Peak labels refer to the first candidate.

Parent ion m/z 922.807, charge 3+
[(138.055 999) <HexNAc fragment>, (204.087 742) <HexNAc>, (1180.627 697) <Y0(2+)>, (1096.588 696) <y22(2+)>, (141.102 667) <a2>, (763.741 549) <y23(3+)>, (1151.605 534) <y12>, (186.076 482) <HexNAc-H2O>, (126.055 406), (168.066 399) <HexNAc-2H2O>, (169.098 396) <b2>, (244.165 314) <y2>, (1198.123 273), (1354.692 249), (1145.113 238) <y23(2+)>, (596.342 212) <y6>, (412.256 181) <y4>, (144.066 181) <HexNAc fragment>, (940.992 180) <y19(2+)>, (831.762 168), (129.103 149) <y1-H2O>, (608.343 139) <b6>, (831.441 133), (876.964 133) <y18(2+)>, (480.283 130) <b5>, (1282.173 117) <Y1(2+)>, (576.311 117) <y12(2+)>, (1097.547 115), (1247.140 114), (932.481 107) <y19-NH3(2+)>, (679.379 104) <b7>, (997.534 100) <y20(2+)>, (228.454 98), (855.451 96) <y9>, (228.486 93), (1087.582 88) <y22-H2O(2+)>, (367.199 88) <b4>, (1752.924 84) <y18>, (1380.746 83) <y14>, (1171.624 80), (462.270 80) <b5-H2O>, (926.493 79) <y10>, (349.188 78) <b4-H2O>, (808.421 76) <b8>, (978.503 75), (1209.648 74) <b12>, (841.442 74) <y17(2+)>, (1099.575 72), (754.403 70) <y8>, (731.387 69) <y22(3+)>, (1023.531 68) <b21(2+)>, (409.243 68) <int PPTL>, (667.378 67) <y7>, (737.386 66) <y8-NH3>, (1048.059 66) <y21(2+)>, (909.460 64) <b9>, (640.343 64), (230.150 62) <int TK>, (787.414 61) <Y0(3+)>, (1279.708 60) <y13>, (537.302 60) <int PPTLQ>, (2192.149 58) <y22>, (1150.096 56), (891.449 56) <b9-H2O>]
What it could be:
1. APPTLQAETATKPQATSAPSPAPK, carrying O-linked sugar of composition HexNAc2 (+406.159 Da) at an undetermined site: good

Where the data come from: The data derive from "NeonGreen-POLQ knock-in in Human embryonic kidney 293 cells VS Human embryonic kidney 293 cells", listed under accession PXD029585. Species: Homo sapiens. Recorded for this sample: strain: HEK-293T; material: nuclear extract; extract: mNeonGreen-Trap immunoprecipitation. Proteins were digested with trypsin. The measurements used Orbitrap Exploris 480 as the mass spectrometer and HCD for fragmentation.